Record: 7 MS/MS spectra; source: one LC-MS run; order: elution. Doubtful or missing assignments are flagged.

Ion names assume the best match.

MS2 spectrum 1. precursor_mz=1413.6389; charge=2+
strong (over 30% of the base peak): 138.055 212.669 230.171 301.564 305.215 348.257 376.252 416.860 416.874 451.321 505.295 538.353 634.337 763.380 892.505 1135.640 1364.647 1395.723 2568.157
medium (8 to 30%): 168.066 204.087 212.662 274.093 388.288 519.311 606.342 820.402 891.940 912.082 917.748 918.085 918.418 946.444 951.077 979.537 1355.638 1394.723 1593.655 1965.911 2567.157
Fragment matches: y1 (451.321); y2 (538.353); y5 (892.505); y6 (979.537); y7 (1135.640); y10 (1394.723); b1 (376.252); b2 (505.295); b3 (634.337); b4 (763.380); b5 (820.402); b7-H3PO4 (946.444); a1 (348.257); a3 (606.342); tag ion (305.215); y10 isotope (1395.723)
Interpretation: [TMTpro]-AEEEGGS[Phospho]EEEGSDRSPQESK[TMTpro] via the M+1 peak
Match confidence: 95%
Modifications: a TMTpro tag on the N-terminus, phosphorylation on S7 and a TMTpro tag on K20
From protein: Neurofilament medium polypeptide (Nefm, P08553)
Position in protein: 709-728
Species: Mus musculus
Order not fixed by the main ion series: G6-E10, G11-D13, P16-E18

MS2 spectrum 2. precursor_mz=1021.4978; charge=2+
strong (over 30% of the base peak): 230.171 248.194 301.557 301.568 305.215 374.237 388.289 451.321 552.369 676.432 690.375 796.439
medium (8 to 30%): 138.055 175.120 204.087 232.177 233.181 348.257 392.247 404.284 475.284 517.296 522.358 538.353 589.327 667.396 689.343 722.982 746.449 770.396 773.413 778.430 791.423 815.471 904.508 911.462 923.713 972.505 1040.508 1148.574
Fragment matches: y1 (451.321); y2 (552.369); y3 (667.396); y4 (796.439); y5 (911.462); y6 (1040.508); b1 (392.247); y4-H2O (778.430); b2-H3PO4 (475.284); b3-H3PO4 (589.327); b4-H3PO4 (690.375); b5-H3PO4 (791.423); b6-H3PO4 (904.508); b8-H3PO4 (1148.574); prec-H3PO4 2+ (972.505); tag ion (305.215)
Interpretation: [TMTpro]-ST[Phospho]NTTIEDEDTK[TMTpro]
Match confidence: 55%
Alternatives: [TMTpro]-S[Phospho]TNTTIEDEDTK[TMTpro] 20%; [TMTpro]-STNT[Phospho]TIEDEDTK[TMTpro] 15%; [TMTpro]-STNTT[Phospho]IEDEDTK[TMTpro] 5%
Same sequence; the site is what is uncertain.
From protein: Calcium/calmodulin-dependent protein kinase type II subunit alpha (Camk2a, P11798)
Position in protein: 333-344
Species: Mus musculus

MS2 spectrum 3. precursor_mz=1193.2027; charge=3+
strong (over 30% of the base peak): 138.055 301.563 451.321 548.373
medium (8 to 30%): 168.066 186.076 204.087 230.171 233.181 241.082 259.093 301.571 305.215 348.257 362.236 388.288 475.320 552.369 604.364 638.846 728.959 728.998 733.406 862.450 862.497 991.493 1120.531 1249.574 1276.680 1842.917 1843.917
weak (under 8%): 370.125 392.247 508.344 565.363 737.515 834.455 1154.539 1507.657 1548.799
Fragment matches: y1 (451.321); y2 (508.344); y3 (565.363); y6 (862.497); y9 (1276.680); y9 2+ (638.846); b1 (362.236); b2 (475.320); b3 (604.364); b4 (733.406); b5 (862.450); b6 (991.493); b7 (1120.531); b8 (1249.574); b10 (1507.657); y15-H3PO4 (1842.917); a5 (834.455); tag ion (305.215); y15-H3PO4 isotope (1843.917)
Interpretation: [TMTpro]-GLEEEEEEEEEPS[Phospho]EGVDEERPEAGGK[TMTpro] via the M+1 peak
Match confidence: 99%
Modifications: a TMTpro tag on the N-terminus, phosphorylation on S13 and a TMTpro tag on K26
From protein: GRB10-interacting GYF protein 1 (Gigyf1, Q99MR1)
Position in protein: 331-356
Species: Mus musculus
Order not fixed by the main ion series: E11-D17, E18-R20, P21-A23

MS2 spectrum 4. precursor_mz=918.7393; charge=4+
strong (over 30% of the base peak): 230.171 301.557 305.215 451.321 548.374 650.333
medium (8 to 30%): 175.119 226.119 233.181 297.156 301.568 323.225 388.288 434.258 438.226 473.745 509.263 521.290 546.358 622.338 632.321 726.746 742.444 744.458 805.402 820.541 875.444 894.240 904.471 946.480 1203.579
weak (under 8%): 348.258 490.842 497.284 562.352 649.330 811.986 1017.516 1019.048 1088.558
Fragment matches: y1 (451.321); y2 (548.374); y3 2+ (490.842); b1 (434.258); b2 (521.290); b3 (650.333); b5 (875.444); b6 (946.480); b7 (1017.516); b8 (1088.558); b9 (1203.579); y4-H2O 2+ (546.358); b3-H2O (632.321); a3 (622.338); int PQ (226.119); int PQA (297.156); int K[TMTpro]E (562.352); tag ion (305.215)
Interpretation: [TMTpro]-ESEPQAAADATEVK[TMTpro]ES[Phospho]TEEK[TMTpro]PK[TMTpro] via the M+1 peak
Match confidence: 45%
Alternatives: [TMTpro]-ESEPQAAADAT[Phospho]EVK[TMTpro]ESTEEK[TMTpro]PK[TMTpro] via the M+1 peak 25%; [TMTpro]-ESEPQAAADATEVK[TMTpro]EST[Phospho]EEK[TMTpro]PK[TMTpro] via the M+1 peak 25%
Same sequence; the site is what is uncertain.
From protein: Brain acid soluble protein 1 (Basp1, Q91XV3)
Position in protein: 39-60
Species: Mus musculus

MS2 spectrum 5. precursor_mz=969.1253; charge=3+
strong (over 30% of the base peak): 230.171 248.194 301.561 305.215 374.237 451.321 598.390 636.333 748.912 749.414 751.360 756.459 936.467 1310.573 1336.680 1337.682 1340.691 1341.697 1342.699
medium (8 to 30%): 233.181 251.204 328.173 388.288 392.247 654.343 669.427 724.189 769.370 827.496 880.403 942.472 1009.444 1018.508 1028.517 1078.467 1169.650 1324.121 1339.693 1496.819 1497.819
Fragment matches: y1 (451.321); y2 (598.390); y3 (669.427); y4 (756.459); y5 (827.496); y9 (1169.650); y12 (1496.819); y12 2+ (748.912); y17 2+ (1028.517); b3-H3PO4 (636.333); b4-H3PO4 (751.360); b5-H3PO4 (880.403); b6-H3PO4 (1009.444); b9-H3PO4 (1310.573); int GNR (328.173); tag ion (305.215); y12 2+ isotope (749.414); y12 isotope (1497.819)
Interpretation: [TMTpro]-S[Phospho]FDDEESVDGNRPSSAASAFK[TMTpro] via the M+1 peak
Match confidence: 99%
Modifications: a TMTpro tag on the N-terminus, phosphorylation on S1 and a TMTpro tag on K21
From protein: CLIP-associating protein 2 (Clasp2, Q8BRT1)
Position in protein: 14-34
Species: Mus musculus
Order not fixed by the main ion series: S1-D4, E5-D9, G10-R12, P13-A16

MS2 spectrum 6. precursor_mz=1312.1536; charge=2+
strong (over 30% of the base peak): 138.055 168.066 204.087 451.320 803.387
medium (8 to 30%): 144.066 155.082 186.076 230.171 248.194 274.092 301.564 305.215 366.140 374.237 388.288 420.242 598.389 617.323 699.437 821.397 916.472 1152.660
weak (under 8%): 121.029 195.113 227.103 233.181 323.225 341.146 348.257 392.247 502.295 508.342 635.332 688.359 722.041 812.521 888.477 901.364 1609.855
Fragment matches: y1 (451.320); y2 (598.389); y3 (699.437); y4 (812.521); y7 (1152.660); b5 (901.364); b2-H3PO4 (502.295); b3-H3PO4 (617.323); b4-H3PO4 (688.359); b5-H3PO4 (803.387); b6-H3PO4 (916.472); int PEN (341.146); tag ion (305.215)
Interpretation: [TMTpro]-S[Phospho]QDADLPGSSGAPENLTFK[TMTpro] via the M+1 peak
Match confidence: 99%
Modifications: a TMTpro tag on the N-terminus, phosphorylation on S1 and a TMTpro tag on K19
From protein: Afadin (Afdn, Q9QZQ1)
Position in protein: 1770-1788
Species: Mus musculus
Order not fixed by the main ion series: S1-D5, L6-A12, P13-N15

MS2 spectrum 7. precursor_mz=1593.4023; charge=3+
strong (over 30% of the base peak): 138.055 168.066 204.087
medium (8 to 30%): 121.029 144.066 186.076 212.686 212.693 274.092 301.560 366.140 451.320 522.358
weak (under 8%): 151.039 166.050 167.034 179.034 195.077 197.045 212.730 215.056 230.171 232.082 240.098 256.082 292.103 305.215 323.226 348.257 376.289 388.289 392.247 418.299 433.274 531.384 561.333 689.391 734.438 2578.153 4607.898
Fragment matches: y1 (451.320); y2 (522.358); y4 (734.438); b1 (433.274); b2 (561.333); b3 (689.391); tag ion (305.215)
Interpretation: [TMTpro]-QQQQQQQQQQQEQQHSSFEDELSEVFENQS[Phospho]PDAK[TMTpro] via the M+1 peak
Match confidence: 40%
Alternatives: [TMTpro]-QQQQQQQQQQQEQQHSSFEDELS[Phospho]EVFENQSPDAK[TMTpro] via the M+1 peak 5%
Same sequence; the site is what is uncertain.

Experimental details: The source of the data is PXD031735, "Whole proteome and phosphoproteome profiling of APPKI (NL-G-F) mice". Organism of origin: Mus musculus. The sample: material: brain. Proteins were subjected to digestion with trypsin. Data were collected with HCD fragmentation on Q Exactive HF.